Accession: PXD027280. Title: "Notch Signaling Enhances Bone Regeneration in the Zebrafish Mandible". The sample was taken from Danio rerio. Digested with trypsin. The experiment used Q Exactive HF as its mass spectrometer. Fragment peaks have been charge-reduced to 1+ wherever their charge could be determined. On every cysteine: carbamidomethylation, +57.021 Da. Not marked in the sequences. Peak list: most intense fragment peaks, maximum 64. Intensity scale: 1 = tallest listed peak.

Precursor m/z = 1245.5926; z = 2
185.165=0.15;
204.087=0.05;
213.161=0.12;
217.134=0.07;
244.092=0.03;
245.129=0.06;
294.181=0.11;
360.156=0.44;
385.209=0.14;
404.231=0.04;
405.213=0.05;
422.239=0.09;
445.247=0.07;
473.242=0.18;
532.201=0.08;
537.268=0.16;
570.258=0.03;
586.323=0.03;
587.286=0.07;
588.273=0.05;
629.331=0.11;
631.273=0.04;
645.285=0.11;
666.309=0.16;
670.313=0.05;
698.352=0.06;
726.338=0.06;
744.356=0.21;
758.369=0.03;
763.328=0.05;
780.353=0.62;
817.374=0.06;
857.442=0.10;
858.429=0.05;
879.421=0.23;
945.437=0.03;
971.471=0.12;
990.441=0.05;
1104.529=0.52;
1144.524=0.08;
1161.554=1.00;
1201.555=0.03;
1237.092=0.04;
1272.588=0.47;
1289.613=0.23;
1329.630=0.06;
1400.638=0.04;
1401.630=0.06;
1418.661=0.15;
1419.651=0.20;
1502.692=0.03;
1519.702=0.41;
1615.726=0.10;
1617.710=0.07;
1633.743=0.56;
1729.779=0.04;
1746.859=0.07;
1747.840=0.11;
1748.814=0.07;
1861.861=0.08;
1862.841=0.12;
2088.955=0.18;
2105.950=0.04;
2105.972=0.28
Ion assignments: 294.181 = y2, 422.239 = y3, 537.268 = y4, 666.309 = y5, 780.353 = y6, 879.421 = y7, 1104.529 = y9, 1161.554 = y10, 1289.613 = y11, 1418.661 = y12, 1519.702 = y13, 1633.743 = y14, 817.374 = y14(2+), 1861.861 = y16, 2105.972 = y18, 213.161 = b2, 385.209 = b4, 629.331 = b6, 744.356 = b7, 857.442 = b8, 971.471 = b9, 1329.630 = b12, 404.231 = y3-H2O, 405.213 = y3-NH3, 763.328 = y6-NH3, 990.441 = y8-NH3, 1144.524 = y10-NH3, 1272.588 = y11-NH3, 1400.638 = y12-H2O, 1401.630 = y12-NH3, 1502.692 = y13-NH3, 1615.726 = y14-H2O, 2088.955 = y18-NH3, 726.338 = b7-H2O, 185.165 = a2, 1237.092 = precursor-NH3(2+), 217.134 = internal PF-CO, 244.092 = internal NE, 245.129 = internal PF, 360.156 = internal DPF, 473.242 = internal PFDL, 587.286 = internal PFDLN
Candidates:
1. IVGDPFDLNTEQGPQVNEDQFK: 99%
Modified residues: none; Calculated mass: 2489.1710 Da; Share of listed intensity explained: 84%; From protein: aldehyde dehydrogenase (NAD(+)) (aldh2.2, Q6TH48); Position in protein: 346-367; Order not shown by the fragments: I1-V2, G3-D4, P5-F6, P14-Q15, F21-K22